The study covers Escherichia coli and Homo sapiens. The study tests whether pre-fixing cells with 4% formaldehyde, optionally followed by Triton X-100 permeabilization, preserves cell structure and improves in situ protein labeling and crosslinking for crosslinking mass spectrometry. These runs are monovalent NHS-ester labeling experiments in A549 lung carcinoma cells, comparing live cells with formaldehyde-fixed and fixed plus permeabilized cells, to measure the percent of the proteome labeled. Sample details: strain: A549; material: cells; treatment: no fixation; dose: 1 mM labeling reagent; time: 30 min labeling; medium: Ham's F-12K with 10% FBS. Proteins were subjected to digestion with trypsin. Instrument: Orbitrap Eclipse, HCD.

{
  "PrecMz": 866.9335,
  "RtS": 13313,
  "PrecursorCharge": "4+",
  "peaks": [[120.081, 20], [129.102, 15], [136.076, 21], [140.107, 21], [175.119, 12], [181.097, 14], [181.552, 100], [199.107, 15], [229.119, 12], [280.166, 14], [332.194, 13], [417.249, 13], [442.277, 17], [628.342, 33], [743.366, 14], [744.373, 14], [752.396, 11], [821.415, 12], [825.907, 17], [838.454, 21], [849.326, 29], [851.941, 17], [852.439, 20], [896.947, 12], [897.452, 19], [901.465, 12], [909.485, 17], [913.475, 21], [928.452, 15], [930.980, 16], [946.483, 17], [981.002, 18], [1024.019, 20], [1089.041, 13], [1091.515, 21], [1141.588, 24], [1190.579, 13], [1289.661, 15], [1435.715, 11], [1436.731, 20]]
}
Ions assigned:
ion	m/z
y4+	332.194
y9+	838.454
y10+ +A	909.485
y16++	851.941
y17++ +V	901.465
y20++ +STG	1024.019
b9+	928.452
b10+ +Y	1091.515
b11+ +V	1190.579
b12+ +V	1289.661
y1-H2O+	129.102
y9-NH3+	821.415
y14-H2O+	1436.731
b14-H2O++	744.373
b18-H2O++	946.483
imm(F)	120.081
imm(Y)	136.076
y16++ iso1	852.439
Possible peptides:
1) IKWGDAGAEYVVESTGVFTTMEK(+56.03)AGAHLQGGAK (prob. 35%)
Neutral mass: 3463.705 Da